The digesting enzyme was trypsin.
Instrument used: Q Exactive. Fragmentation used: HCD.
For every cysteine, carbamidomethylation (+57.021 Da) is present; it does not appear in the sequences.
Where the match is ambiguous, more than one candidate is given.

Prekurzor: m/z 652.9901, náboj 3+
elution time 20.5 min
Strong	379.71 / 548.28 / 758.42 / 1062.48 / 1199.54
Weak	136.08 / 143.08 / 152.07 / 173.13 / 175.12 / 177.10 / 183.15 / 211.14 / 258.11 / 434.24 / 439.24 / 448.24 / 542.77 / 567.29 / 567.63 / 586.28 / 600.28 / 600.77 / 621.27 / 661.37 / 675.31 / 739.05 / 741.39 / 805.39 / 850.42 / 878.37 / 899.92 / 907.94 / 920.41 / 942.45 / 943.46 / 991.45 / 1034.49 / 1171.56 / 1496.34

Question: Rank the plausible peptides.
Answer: AADGEYRDIAHPINSATR
Match confidence: 99%
Competing matches: nothing close

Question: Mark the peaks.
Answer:
| m/z | ion |
|---|---|
| 136.08 | Y immonium |
| 143.08 | b2 |
| 175.12 | y1 |
| 183.15 | int(PI-CO) |
| 211.14 | int(PI) |
| 258.11 | b3 |
| 379.71 | y7^2+ |
| 434.24 | y4 |
| 439.24 | y8-H2O^2+ |
| 448.24 | y8^2+ |
| 548.28 | y5 |
| 567.29 | y15^3+ |
| 567.63 | y15^3+ iso1 |
| 600.28 | b11^2+ |
| 661.37 | y6 |
| 741.39 | y7-NH3 |
| 758.42 | y7 |
| 850.42 | y15^2+ |
| 878.37 | b8 |
| 907.94 | y16^2+ |
| 943.46 | y17^2+ |
| 991.45 | b9 |
| 1034.49 | a10 |
| 1062.48 | b10 |
| 1171.56 | a11 |
| 1199.54 | b11 |